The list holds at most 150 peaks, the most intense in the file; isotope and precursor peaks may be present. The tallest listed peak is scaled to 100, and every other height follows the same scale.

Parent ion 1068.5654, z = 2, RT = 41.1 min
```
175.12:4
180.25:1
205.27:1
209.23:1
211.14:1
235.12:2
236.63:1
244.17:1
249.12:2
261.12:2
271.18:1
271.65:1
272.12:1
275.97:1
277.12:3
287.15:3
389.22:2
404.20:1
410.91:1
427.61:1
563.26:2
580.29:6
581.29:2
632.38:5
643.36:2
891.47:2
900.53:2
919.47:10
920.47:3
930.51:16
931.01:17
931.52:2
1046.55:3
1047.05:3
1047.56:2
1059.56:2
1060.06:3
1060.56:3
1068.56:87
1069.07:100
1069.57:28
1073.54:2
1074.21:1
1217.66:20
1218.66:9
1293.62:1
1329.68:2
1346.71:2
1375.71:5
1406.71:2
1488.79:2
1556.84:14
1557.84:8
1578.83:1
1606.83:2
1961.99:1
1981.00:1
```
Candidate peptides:
1. FEFRPLEPGYGLTVGNALR (99%)
Elemental formula: C99H150N26O27
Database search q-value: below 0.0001
From protein: DNA-directed RNA polymerase subunit alpha (rpoA, A5FN15)
Residues: 24-42
Protein's organism: Flavobacterium johnsoniae
Precursor neutral mass: 2135.116 Da
Peak assignments: 175.12 is y1, 900.53 is y9, 1217.66 is y12, 1346.71 is y13, 1556.84 is y15, 930.51 is y17++, 277.12 is b2, 580.29 is b4, 919.47 is b7, 1073.54 is b9, 1293.62 is b11, 1406.71 is b12, 1606.83 is b14, 1961.99 is b18, 271.18 is y2-NH3, 1046.55 is y10-NH3, 1329.68 is y13-NH3, 563.26 is b4-NH3, 249.12 is a2, 891.47 is a7, 1578.83 is a14, 1059.56 is precursor-H2O++, 1068.56 is precursor++, 211.14 is internal-PL, 581.29 is b4 13C, 920.47 is b7 13C, 931.01 is y17++ 13C, 931.52 is y17++ 13C2, 1047.56 is y10-NH3 13C, 1060.06 is precursor-H2O++ 13C, 1060.56 is precursor-H2O++ 13C2, 1069.07 is precursor++ 13C, 1069.57 is precursor++ 13C2, 1218.66 is y12 13C, 1557.84 is y15 13C
Further peaks fit a co-eluting peptide: GDVYSGAIDVIDVSDPYKPK (2+), giving 244.17 is y2, 272.12 is b3, 632.38 is y5, 1375.71 is y12, 1488.79 is y13

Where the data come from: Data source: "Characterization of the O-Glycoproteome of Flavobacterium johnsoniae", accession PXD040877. This sample is of Flavobacterium johnsoniae UW101 origin. enzyme=trypsin. What were the spectra measured on? Orbitrap Fusion Lumos.